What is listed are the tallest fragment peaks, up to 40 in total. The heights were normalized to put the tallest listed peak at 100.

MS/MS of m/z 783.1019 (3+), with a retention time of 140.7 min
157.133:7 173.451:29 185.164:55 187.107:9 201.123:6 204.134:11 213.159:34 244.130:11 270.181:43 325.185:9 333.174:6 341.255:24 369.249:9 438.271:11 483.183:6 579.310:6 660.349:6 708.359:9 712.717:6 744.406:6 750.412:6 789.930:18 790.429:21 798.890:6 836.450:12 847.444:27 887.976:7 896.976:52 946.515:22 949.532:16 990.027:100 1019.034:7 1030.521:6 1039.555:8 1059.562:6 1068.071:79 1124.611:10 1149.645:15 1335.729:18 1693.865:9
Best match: VLGVSVVDGK[+58.0055]WSIIKEFVEGK
Confidence: 75%
Neutral mass: 2346.284 Da
Ions assigned: y17²⁺ (990.027); y19²⁺ (1068.071); a2 (185.164); y15²⁺ (896.976); b3 (270.181); b2 (213.159); y14²⁺ (847.444); a4 (341.255); y16²⁺ (946.515); y13²⁺ iso1 (790.429); y11 (1335.729); y13²⁺ (789.930); y8 (949.532); y10 (1149.645); y7 (836.450); y2 (204.134); b5-H2O (438.271); int(GK[+58.0055]) (244.130); y20²⁺ (1124.611); y2-NH3 (187.107); y6 (708.359); b4 (369.249); y14 (1693.865); y18²⁺ (1039.555); y15-H2O²⁺ (887.976); y5 (579.310); y3 (333.174); int(SI) (201.123); y19-NH3²⁺ (1059.562)

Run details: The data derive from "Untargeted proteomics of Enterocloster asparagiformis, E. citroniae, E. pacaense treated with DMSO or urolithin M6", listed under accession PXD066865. Sample details: material: cell lysate; treatment: vehicle (DMSO); time: 4 h. enzyme=trypsin. Data were collected on Orbitrap Fusion.